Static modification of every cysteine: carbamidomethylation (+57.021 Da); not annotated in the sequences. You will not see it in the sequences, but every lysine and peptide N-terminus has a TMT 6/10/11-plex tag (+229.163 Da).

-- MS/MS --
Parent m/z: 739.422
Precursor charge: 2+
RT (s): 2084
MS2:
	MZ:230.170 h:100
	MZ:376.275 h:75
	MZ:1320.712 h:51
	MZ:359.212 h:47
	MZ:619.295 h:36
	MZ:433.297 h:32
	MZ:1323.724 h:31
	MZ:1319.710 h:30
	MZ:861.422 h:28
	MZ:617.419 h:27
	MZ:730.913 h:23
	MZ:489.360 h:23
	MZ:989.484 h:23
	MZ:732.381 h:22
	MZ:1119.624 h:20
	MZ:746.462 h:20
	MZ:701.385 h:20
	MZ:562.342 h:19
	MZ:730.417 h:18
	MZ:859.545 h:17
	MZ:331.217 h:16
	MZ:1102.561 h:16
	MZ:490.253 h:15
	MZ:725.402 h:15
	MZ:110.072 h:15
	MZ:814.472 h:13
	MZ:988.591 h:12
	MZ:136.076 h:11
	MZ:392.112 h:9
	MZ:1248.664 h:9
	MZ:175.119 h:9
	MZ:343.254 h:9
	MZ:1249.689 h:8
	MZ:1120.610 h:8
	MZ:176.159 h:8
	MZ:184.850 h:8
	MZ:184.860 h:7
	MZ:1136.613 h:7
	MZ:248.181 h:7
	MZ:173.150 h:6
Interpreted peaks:
ion	m/z
y1	376.275
y2	489.360
y3	617.419
y4	746.462
y5	859.545
y6	988.591
y7	1119.624
b1	359.212
b2	490.253
b3	619.295
b4	732.381
b5	861.422
b6	989.484
b7	1102.561
a1	331.217
p-18(2+)	730.417
p-17(2+)	730.913
cleaved tag	230.170
Matches:
* EMELEQIK | 99%
Explained intensity: 62%
Bonds covered: 7 of 7
Order taken from the database: none
Probably co-isolated: AM(ox)GPVIDEM(ox)ASEYEGK/3 at m/z 739.70, with y2 433.297, y3 562.342, b5 701.385, y4 725.402, b6 814.472

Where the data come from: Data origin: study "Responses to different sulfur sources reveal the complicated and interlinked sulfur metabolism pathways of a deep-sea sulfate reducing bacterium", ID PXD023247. The analysed material came from Oceanidesulfovibrio marinus. Recorded for this sample: run type: fraction series; strain: CS1; material: cells. The digest was prepared with trypsin. Acquisition details: instrument Q Exactive Plus, fragmentation HCD.